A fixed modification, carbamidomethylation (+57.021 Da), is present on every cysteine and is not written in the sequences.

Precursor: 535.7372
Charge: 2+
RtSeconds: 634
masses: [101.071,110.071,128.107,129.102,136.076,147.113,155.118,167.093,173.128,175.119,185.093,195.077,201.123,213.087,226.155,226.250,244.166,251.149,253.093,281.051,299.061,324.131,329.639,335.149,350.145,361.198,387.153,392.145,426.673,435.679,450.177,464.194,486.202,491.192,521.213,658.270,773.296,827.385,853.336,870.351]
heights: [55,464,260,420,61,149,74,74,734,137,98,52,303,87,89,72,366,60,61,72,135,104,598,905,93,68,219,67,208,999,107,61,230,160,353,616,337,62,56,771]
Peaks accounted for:
110.07 immonium H
173.13 a2
175.12 y1
185.09 PD-CO internal
201.12 b2
213.09 PD internal
253.09 DH internal
324.13 DHA internal
329.64 y5++
335.15 y2
350.15 PDH internal
387.15 y6++
426.67 y7-H2O++
435.68 y7++
450.18 y3
486.20 y8++
521.21 y4
658.27 y5
773.30 y6
870.35 y7
Candidate: VTPDHADCR
How sure: very high, 99%
Alternative assignments: none close
Mods: only the fixed ones
Elemental formula: C42H67N15O16S
Theoretical neutral mass: 1069.4611 Da
Precursor mass error: -1.2 ppm
Matched intensity: 75%
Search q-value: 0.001
Measured neutral mass: 1069.460 Da
Order not shown by the fragments: none

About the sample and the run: Proteolysis was carried out with trypsin. MS used: Orbitrap Exploris 480.